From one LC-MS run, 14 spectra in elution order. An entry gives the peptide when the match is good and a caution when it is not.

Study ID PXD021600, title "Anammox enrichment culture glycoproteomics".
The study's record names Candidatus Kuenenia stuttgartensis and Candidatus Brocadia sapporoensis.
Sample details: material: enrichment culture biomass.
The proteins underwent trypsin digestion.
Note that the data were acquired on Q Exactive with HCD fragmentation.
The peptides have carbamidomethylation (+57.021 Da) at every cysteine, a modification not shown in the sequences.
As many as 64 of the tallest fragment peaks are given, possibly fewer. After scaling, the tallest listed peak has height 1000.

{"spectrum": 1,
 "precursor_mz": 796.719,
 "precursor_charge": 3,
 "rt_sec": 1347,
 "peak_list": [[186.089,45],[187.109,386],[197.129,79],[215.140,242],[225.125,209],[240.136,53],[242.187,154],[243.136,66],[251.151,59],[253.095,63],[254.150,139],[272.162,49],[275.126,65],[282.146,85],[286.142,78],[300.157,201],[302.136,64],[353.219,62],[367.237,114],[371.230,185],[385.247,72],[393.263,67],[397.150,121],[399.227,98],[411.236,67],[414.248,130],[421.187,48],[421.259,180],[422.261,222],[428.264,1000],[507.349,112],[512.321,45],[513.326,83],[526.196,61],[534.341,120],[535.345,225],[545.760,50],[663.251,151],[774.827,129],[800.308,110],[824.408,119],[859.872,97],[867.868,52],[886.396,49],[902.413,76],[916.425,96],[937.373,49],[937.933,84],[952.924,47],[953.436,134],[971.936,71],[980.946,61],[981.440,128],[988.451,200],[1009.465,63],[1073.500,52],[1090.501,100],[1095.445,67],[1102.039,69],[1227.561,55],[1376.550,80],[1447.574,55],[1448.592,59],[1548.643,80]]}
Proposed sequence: ELGITAGSHSAHHHESGHDPAAR(+14.02) (prob. 35%)
Measured neutral mass: 2387.135 Da
Peak assignments:
y4	428.264
y8	824.408
y9	953.436
y10	1090.501
y10^2+	545.760
y11	1227.561
y17^2+	902.413
y18^2+	937.933
y19^2+	988.451
y21^2+	1073.500
b2	243.136
b3	300.157
b19^2+	980.946
y4-NH3	411.236
b2-H2O	225.125
b3-H2O	282.146
b19-H2O^2+	971.936
a2	215.140
a3	272.162
internal-PAA	240.136
internal-LGIT	385.247
internal-SGHD	397.150
internal-HDPA	421.187
b19^2+ 13C	981.440

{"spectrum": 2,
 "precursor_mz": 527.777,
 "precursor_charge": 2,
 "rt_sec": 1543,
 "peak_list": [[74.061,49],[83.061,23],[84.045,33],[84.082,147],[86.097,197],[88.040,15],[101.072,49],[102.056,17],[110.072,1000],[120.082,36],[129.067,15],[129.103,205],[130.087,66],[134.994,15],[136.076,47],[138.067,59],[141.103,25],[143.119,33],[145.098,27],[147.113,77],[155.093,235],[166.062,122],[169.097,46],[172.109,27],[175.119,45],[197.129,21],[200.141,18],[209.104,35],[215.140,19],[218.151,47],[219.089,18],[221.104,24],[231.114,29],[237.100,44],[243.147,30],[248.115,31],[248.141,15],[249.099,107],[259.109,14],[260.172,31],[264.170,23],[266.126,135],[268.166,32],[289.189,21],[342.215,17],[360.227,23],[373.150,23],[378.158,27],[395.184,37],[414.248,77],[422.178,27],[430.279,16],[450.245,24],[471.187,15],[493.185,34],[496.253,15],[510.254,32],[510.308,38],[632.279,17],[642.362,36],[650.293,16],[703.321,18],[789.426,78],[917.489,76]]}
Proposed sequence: HQFDPAVAR(+14.02) (prob. 80%)
Measured neutral mass: 1053.539 Da
Peak assignments:
y2	260.172
y4	430.279
y5^2+	264.170
y6	642.362
y7	789.426
y8	917.489
b2	266.126
y1-NH3	172.109
y2-NH3	243.147
y3-NH3	342.215
y5-NH3	510.308
y8-H2O^2+	450.245
b2-H2O	248.115
b2-NH3	249.099
b3-H2O	395.184
internal-PA-CO	141.103
internal-PA	169.097
internal-PAV	268.166
immonium Q-NH3	84.045
immonium D	88.040
immonium Q	101.072
immonium H	110.072
immonium F	120.082

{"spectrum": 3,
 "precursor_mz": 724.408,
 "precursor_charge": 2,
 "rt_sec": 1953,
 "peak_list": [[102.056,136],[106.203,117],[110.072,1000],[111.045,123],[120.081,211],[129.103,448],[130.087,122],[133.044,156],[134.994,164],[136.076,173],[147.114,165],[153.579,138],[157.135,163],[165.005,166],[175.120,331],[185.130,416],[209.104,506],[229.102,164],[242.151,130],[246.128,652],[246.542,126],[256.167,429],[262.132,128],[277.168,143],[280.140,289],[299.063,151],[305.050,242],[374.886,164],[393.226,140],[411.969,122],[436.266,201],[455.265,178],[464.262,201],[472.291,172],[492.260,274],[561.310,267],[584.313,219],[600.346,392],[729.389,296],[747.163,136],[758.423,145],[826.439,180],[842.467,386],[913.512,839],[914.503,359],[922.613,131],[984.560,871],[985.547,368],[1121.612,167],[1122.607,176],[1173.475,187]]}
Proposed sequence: LAAAHAALEQPVSR(+14.02) (prob. 30%)
Measured neutral mass: 1446.801 Da
Peak assignments:
y4	472.291
y5	600.346
y6	729.389
y7	842.467
y8	913.512
y9	984.560
y10	1121.612
y10^2+	561.310
b2	185.130
b3	256.167
b5	464.262
y4-NH3	455.265
a2	157.135
a5	436.266
internal-AH	209.104
internal-AAH	280.140
internal-HAAL	393.226
immonium E	102.056
immonium H	110.072
y10 13C	1122.607

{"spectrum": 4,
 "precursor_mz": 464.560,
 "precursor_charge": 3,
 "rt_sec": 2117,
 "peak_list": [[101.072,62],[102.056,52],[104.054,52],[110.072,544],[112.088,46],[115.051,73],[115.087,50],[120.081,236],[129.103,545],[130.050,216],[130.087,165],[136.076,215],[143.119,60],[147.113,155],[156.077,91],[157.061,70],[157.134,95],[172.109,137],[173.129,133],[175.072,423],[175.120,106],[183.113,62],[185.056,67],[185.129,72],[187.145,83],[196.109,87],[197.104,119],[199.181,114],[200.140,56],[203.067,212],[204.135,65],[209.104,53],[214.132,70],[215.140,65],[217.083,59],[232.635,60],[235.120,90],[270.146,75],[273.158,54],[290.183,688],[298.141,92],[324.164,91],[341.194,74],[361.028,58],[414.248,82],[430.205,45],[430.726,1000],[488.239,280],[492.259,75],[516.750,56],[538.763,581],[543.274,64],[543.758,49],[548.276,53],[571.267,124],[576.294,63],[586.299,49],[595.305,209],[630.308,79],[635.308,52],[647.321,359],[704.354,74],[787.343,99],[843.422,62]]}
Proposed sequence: DSLTDGRPMETR(+14.02) (prob. 85%)
Protein match: Nitrite oxidoreductase subunit B (narH, Q1PZD5) | Position in protein: 246-257 | Measured neutral mass: 1390.658 Da
Peak assignments:
y2	290.183
y5	647.321
y5^2+	324.164
y7^2+	430.726
y8^2+	488.239
y9^2+	538.763
y10^2+	595.305
b2	203.067
y1-NH3	172.109
y2-NH3	273.158
y7-NH3	843.422
y10-H2O^2+	586.299
y11-NH3^2+	630.308
b2-H2O	185.056
b3-H2O	298.141
a2	175.072
internal-LT-CO	187.145
internal-GR	214.132
internal-LT	215.140
internal-TD	217.083
internal-TDGR	430.205
immonium E	102.056
immonium M	104.054
immonium R-NH3	112.088

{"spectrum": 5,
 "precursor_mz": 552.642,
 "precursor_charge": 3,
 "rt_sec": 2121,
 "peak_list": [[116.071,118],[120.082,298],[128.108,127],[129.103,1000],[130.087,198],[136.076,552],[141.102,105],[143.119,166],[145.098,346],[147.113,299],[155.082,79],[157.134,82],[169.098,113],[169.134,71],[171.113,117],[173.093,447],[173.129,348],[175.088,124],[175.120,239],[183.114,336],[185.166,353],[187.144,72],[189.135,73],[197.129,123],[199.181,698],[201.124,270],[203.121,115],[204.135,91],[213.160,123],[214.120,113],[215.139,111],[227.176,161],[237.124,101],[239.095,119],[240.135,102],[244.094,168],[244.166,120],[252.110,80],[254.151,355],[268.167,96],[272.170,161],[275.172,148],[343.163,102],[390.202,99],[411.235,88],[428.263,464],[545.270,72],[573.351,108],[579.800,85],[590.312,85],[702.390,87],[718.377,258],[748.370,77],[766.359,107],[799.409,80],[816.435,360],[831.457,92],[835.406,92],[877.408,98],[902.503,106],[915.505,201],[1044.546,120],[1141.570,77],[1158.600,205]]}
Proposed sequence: ILTAVNEVNEQQK(+14.02)R (prob. 70%); ILTAVNEVNEQQKR(+14.02) (prob. 15%)
Protein match: UDP-glucose 6-dehydrogenase (tuaD, Q1Q302) | Position in protein: 284-297 | Measured neutral mass: 1654.904 Da
Peak assignments for the first candidate:
y1	175.120
y4	573.351
y5	702.390
y6	816.435
y7	915.505
y8	1044.546
y9	1158.600
y9^2+	579.800
b2	227.176
y3-NH3	428.263
y6-NH3	799.409
y9-NH3	1141.570
a2	199.181
internal-VNE	343.163

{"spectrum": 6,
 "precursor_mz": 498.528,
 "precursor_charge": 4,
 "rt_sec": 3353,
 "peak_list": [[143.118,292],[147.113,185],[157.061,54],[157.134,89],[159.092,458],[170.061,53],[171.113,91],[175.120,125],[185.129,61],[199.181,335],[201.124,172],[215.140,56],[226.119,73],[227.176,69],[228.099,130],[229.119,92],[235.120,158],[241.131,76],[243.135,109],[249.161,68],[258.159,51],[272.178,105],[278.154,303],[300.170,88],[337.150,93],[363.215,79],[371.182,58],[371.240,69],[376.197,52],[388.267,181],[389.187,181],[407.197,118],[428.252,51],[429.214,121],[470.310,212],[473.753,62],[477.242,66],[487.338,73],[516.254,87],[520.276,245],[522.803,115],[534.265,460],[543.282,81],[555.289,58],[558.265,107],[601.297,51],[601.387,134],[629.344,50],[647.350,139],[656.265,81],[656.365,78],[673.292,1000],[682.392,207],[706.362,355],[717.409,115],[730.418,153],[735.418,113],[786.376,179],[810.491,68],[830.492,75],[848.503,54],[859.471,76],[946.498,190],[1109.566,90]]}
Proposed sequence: IIADKIDIYSEENVAK(+14.02)R (prob. 85%)
Measured neutral mass: 1990.083 Da
Peak assignments:
y1	175.120
y3	388.267
y4	487.338
y5	601.387
y6	730.418
y7	859.471
y8	946.498
y8^2+	473.753
y9	1109.566
y9^2+	555.289
b2	227.176
y3-NH3	371.240
y4-NH3	470.310
a2	199.181
internal-IADK	428.252

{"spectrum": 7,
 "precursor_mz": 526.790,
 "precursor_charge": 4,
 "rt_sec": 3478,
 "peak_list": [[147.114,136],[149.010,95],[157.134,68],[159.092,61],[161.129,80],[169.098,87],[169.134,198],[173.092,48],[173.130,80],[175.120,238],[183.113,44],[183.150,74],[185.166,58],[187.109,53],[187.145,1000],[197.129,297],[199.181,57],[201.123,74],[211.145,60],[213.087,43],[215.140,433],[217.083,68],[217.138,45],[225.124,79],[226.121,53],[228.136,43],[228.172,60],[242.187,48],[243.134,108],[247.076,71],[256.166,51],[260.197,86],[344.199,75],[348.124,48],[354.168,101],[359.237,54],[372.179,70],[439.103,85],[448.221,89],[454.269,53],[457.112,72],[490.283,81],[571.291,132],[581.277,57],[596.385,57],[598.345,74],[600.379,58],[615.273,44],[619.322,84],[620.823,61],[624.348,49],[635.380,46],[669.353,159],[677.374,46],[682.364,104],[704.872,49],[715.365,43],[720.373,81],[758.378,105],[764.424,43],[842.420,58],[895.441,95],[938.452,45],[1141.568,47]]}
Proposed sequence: EIELLPAPVFVHCHTGKR picked at isotope +1 (prob. 99%)
Protein match: DSP-PTPase phosphatase fused to NAD+ Kinase domain-containing protein (KsCSTR_01350, Q1PV06) | Position in protein: 84-101 | Measured neutral mass: 2103.131 Da (M+1 peak)
Peak assignments:
y1	175.120
y6	758.378
y7	895.441
y7^2+	448.221
y9	1141.568
y9^2+	571.291
y10^2+	620.823
y11^2+	669.353
y12^2+	704.872
b2	243.134
b3	372.179
b5	598.345
b2-H2O	225.124
b3-H2O	354.168
a2	215.140
internal-PVF	344.199

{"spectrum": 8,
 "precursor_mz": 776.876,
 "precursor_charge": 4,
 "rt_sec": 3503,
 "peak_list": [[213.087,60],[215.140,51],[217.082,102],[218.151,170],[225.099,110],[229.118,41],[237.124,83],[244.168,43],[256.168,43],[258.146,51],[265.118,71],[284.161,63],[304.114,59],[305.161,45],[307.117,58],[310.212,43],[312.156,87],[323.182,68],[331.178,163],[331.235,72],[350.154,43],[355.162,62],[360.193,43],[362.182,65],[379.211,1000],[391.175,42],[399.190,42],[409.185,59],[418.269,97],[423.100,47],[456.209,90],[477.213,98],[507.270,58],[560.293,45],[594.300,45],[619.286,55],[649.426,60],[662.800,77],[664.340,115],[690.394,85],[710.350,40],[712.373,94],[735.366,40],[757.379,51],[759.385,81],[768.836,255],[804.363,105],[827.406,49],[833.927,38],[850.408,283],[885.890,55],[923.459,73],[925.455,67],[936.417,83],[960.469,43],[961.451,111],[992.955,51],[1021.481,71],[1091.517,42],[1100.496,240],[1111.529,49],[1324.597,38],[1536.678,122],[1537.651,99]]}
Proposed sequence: LSESPSHGKPVITYAPDSHGSEDYMSLAK picked at isotope +1 (prob. 99%)
Protein match: Similar to chromosome partitioning protein ParA (parA, Q1PY47) | Position in protein: 218-246 | Measured neutral mass: 3103.475 Da (M+1 peak)
Peak assignments:
y2	218.151
y3	331.235
y4	418.269
y6	712.373
y7	827.406
y10	1100.496
y11^2+	619.286
y12	1324.597
y12^2+	662.800
y14	1536.678
y14^2+	768.836
y15^2+	804.363
y16^2+	885.890
y17^2+	936.417
y18^2+	992.955
y26^3+	925.455
b9	923.459
b11^2+	560.293
b3-H2O	312.156
b4-H2O	399.190
internal-SES	304.114
internal-PVI	310.212
internal-HGK	323.182
internal-SPSH	409.185
internal-PSHGK	507.270

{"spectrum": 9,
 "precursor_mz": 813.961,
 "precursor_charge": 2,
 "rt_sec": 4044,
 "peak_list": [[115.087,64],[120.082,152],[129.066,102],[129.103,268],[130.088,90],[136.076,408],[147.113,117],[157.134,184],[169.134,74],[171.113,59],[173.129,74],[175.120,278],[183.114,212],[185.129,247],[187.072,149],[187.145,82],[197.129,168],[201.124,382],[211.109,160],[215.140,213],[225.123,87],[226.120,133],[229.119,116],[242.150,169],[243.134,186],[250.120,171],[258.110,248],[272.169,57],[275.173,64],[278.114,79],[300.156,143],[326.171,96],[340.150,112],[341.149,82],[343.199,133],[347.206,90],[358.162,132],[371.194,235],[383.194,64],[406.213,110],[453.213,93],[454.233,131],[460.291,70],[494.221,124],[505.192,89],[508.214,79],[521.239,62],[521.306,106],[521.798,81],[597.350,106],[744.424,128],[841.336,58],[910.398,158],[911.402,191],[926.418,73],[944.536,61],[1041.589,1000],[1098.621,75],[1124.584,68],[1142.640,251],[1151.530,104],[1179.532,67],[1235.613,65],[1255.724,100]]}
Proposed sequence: IAGELTPTVFHITAR picked at isotope +1 (prob. 99%)
Protein match: Pyruvate:ferredoxin (Flavodoxin) oxidoreductase (nifJ, Q1Q552) | Position in protein: 100-114 | Measured neutral mass: 1625.907 Da (M+1 peak)
Peak assignments:
y1	175.120
y3	347.206
y4	460.291
y5	597.350
y6	744.424
y8	944.536
y9	1041.589
y10	1142.640
y11	1255.724
b2	185.129
b3	242.150
b4	371.194
a2	157.134
a4	343.199
internal-AGE	258.110
internal-GEL	300.156
immonium F	120.082

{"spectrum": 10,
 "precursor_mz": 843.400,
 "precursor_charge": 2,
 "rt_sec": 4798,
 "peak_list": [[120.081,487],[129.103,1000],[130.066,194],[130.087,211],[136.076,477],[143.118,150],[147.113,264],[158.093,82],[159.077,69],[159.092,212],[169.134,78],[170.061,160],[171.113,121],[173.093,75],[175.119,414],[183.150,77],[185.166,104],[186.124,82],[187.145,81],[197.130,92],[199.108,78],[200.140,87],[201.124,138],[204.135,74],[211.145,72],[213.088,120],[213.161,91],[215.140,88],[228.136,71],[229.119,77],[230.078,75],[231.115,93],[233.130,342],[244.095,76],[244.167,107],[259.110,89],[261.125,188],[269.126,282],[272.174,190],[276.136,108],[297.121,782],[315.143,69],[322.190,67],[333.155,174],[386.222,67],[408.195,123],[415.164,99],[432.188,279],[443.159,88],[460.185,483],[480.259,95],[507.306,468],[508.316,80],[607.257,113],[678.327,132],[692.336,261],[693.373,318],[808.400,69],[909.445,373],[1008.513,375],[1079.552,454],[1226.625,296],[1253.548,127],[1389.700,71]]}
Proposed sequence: (+27.99)-GNPYFAVTDADGKFR (prob. 85%)
Measured neutral mass: 1684.785 Da
Peak assignments:
y1	175.119
y2	322.190
y4	507.306
y6	693.373
y7	808.400
y8	909.445
y9	1008.513
y10	1079.552
y11	1226.625
y12	1389.700
b3	297.121
b4	460.185
b5	607.257
y1-NH3	158.093
b4-NH3	443.159
a3	269.126
a4	432.188
internal-AV-CO	143.118
internal-AV	171.113
internal-GK	186.124
internal-VT	201.124
internal-PY-CO	233.130
internal-ADG	244.095
internal-PY	261.125
internal-PYF	408.195
immonium F	120.081
immonium Y	136.076

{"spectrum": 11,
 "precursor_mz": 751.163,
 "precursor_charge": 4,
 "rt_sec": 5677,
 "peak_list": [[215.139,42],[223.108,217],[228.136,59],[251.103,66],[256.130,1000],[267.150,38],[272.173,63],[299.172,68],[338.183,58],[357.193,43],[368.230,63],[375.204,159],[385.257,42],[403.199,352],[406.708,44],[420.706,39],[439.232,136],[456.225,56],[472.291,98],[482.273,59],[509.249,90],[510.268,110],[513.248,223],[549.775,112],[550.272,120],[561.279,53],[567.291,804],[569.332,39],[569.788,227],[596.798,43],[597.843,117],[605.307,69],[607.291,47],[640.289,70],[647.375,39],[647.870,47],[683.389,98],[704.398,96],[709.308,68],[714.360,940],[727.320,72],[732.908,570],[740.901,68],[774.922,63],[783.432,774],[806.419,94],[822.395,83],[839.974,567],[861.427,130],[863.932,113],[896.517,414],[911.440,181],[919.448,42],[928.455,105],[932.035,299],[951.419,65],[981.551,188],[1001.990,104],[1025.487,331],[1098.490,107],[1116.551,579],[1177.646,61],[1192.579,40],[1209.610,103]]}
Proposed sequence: AGSHGVMSLANLALITGNVGRPNTGINPLR picked at isotope +1 (prob. 99%)
Measured neutral mass: 3000.623 Da (M+1 peak)
Peak assignments:
y3	385.257
y9	981.551
y10^2+	569.332
y11^2+	597.843
y12^2+	647.375
y13^2+	704.398
y14^2+	732.908
y15^2+	783.432
y16^2+	839.974
y17^2+	896.517
y18^2+	932.035
b6	509.249
b7	640.289
b8	727.320
b9^2+	420.706
b10	911.440
b10^2+	456.225
b11	1025.487
b11^2+	513.248
b12^2+	569.788
b13	1209.610
b13^2+	605.307
y3-NH3	368.230
y4-NH3	482.273
y11-NH3	1177.646
y15-NH3^2+	774.922
b8-H2O	709.308
b9-H2O	822.395
b12-NH3^2+	561.279
b13-NH3	1192.579
b13-NH3^2+	596.798
internal-IT	215.139
internal-NL	228.136
internal-LAN	299.172
internal-MSLA	403.199

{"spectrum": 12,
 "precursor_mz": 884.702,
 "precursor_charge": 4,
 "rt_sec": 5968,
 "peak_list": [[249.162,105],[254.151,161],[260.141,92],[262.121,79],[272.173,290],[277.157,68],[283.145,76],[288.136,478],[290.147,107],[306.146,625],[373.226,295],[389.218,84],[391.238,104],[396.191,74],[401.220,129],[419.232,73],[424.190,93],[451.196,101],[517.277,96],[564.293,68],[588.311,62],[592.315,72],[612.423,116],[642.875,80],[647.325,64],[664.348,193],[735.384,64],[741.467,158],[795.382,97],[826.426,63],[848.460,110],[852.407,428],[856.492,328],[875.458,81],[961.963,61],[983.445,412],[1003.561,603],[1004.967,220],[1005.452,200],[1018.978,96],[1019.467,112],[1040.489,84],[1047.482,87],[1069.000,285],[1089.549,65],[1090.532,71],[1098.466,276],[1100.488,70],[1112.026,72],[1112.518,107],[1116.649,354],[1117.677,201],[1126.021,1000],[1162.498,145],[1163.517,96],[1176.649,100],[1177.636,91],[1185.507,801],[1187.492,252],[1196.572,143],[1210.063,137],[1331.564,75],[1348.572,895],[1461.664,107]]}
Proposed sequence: VDDFIREGDDYAIRVEDAGNPALFDEVRPIK picked at isotope +1 (prob. 90%)
Measured neutral mass: 3534.779 Da (M+1 peak)
Peak assignments:
y5	612.423
y6	741.467
y7	856.492
y8	1003.561
y9	1116.649
y11^2+	642.875
b9	1047.482
b10	1162.498
b17^2+	1004.967
b18^2+	1040.489
b19^2+	1069.000
b20^2+	1126.021
b22^2+	1210.063

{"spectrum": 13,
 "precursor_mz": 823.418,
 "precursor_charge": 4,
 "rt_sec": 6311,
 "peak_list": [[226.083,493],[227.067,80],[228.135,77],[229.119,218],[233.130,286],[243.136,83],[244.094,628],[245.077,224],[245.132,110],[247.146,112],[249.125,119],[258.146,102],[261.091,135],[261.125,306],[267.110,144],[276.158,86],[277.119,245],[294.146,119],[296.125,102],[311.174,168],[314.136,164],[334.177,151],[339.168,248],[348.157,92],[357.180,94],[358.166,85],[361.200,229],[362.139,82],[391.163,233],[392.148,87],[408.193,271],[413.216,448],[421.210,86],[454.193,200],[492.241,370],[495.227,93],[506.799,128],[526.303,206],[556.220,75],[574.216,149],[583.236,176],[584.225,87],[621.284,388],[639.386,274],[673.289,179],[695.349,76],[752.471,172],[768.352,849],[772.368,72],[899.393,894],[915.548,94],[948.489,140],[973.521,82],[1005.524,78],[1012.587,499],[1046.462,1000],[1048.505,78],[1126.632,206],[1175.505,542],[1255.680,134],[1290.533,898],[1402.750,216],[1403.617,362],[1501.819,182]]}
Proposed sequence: GYLSPYFVTSPDTMEVVFENPYILIHEK picked at isotope +2 (prob. 90%)
Protein match: Chaperonin GroEL (groEL, Q1PZK4) | Position in protein: 198-225 | Measured neutral mass: 3289.643 Da (M+2 peak)
Peak assignments:
y2	276.158
y3	413.216
y4	526.303
y5	639.386
y6	752.471
y7	915.548
y8	1012.587
y8^2+	506.799
y9	1126.632
y10	1255.680
y11	1402.750
y12	1501.819
b3	334.177
b4	421.210
y2-H2O	258.146

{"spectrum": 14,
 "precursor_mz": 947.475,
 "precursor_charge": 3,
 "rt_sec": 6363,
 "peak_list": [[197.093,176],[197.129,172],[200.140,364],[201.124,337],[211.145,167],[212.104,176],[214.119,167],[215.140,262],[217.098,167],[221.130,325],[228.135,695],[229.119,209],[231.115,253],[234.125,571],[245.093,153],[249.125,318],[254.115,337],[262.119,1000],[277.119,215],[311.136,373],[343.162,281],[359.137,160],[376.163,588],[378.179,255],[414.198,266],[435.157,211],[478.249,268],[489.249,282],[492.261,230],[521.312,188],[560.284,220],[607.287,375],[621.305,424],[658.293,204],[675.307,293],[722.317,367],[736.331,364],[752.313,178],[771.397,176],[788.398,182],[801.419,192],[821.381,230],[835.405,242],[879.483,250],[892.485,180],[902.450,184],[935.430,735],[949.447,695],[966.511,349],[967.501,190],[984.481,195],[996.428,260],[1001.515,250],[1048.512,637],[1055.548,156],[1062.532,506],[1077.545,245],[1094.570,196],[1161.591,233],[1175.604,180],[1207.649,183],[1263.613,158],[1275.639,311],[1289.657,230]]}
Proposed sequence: NFNLADINVSTM(+15.99)DLNLLNVDEMATR picked at isotope +1 (prob. 90%)
Protein match: SPFH domain / Band 7 family protein (KsCSTR_06140, Q1PZW5) | Position in protein: 329-353 | Measured neutral mass: 2839.403 Da (M+1 peak)
Peak assignments:
y4	478.249
y5	607.287
y6	722.317
y7	821.381
y8	935.430
y9	1048.512
y10	1161.591
y11	1275.639
b2	262.119
b3	376.163
b4	489.249
b5	560.284
b6	675.307
b7	788.398
b8	902.450
b9	1001.515
y4-NH3^2+	231.115
b2-NH3	245.093
b3-NH3	359.137
b6-NH3	658.293
b9-NH3	984.481
a2	234.125
internal-NL-CO	200.140
internal-DI-CO	201.124
internal-NV	214.119
internal-NL	228.135
internal-DI	229.119
internal-DIN	343.162
internal-NLAD	414.198